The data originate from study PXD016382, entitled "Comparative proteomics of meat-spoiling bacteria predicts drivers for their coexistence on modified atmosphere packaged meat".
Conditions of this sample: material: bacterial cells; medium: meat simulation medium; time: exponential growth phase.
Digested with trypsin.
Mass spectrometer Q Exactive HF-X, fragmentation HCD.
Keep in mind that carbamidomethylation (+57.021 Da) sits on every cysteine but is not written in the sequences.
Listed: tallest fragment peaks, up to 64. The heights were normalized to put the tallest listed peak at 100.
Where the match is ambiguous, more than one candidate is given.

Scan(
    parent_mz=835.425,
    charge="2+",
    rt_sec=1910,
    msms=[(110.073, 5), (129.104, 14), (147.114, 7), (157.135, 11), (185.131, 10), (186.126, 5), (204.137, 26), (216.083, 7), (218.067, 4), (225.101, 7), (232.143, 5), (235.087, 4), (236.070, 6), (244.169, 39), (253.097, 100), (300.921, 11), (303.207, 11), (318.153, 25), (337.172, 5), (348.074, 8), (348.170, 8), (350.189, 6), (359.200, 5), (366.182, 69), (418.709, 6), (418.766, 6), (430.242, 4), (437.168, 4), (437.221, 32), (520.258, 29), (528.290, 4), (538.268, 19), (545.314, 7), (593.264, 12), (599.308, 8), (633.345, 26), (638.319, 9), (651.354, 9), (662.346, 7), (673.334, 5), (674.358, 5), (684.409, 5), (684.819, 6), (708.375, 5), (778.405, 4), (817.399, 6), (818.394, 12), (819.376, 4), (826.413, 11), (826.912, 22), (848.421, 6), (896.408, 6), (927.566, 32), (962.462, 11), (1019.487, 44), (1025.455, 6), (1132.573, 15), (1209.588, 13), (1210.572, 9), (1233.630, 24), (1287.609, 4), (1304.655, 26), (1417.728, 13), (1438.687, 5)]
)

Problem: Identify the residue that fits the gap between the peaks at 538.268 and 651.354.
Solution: The gap amounts to 113.086; the matching residue is leucine or isoleucine (L/I) at residue mass 113.084.

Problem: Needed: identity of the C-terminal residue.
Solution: K, that is, lysine.

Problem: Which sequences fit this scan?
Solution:
* DHLATIGNSSENQVGK (secure)

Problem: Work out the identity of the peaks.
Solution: {"b_2": 253.097, "b_3": 366.182, "y_10": 1019.487, "b_4": 437.221, "b_5-H2O": 520.258, "y_2": 204.137, "y_13": 1304.655, "b_6-H2O": 633.345, "y_12": 1233.630, "precursor-NH3(2+)": 826.912, "b_5": 538.268, "y_11": 1132.573, "y_1-H2O": 129.104, "precursor-H2O(2+)": 826.413, "y_3": 303.207, "int. LA-CO": 157.135, "y_9": 962.462, "int. LA": 185.131, "b_6": 651.354, "b_3-H2O": 348.170, "y_5": 545.314, "y_1": 147.114, "a_2": 225.101, "y_8": 848.421, "imm. H": 110.073, "y_2-H2O": 186.126, "b_7": 708.375, "y_6": 674.358, "b_2-H2O": 235.087}